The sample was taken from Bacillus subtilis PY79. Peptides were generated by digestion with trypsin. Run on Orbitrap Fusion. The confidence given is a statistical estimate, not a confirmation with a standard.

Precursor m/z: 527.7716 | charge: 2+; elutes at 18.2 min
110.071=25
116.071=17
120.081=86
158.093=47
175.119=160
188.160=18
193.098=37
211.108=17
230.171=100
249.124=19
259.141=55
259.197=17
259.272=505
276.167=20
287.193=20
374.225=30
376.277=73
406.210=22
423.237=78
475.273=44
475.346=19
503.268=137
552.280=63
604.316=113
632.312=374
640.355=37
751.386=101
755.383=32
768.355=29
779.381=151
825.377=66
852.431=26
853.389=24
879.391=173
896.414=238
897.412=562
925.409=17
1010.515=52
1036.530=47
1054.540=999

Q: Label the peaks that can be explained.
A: y1 = 175.119; y2 = 276.167; y3 = 423.237; y4 = 552.280; y6 = 768.355; b1 = 287.193; b2 = 374.225; b3 = 503.268; b4 = 632.312; b5 = 779.381; y1-17 = 158.093; y2-17 = 259.141; y3-17 = 406.210; a1 = 259.197; a3 = 475.273; a4 = 604.316; a5 = 751.386; prec = 1054.540; imm. F = 120.081; whole tag = 230.171

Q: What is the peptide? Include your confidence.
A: (+229.16)-GSEEFTR
Reliability: 99%

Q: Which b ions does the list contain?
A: b1, b2, b3, b4 and b5.